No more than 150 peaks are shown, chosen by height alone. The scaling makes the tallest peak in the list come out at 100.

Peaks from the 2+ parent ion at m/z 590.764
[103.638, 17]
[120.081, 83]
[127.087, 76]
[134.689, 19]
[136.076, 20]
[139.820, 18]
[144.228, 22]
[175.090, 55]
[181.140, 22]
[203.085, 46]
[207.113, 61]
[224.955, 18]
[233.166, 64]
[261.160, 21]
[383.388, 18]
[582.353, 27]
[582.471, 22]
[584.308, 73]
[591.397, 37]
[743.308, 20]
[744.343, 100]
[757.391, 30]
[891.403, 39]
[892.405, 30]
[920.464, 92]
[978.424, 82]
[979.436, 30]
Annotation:
181.140,y1
584.308,y5
744.343,y6
891.403,y7
978.424,y8
203.085,b2
175.090,a2
120.081,imm. F
892.405,y7+i
Peptide matches:
1. AMSFC(cam)TSQSR(+6)	99%
Modified residues: carbamidomethylation on C5 and a heavy SILAC label on R10
Molecular formula: C40[13C]6H75N15O17S2
Calculated monoisotopic mass: 1179.5108 Da
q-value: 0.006
Taxon: Homo sapiens
Order not shown by the fragments: A1-M2, T6-S9

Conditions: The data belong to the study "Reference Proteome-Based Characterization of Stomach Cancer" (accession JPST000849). Species sampled: Homo sapiens. Gastric cancer cell lysates mixed with a heavy SILAC-labelled reference proteome, digested, peptides fractionated, and fractions analysed by LC-MS/MS on a Q Exactive. Sample details: strain: SNU-5; material: cells; health: stomach cancer; fraction: fraction 7. The digest was prepared with trypsin. Measured on Q Exactive (HCD).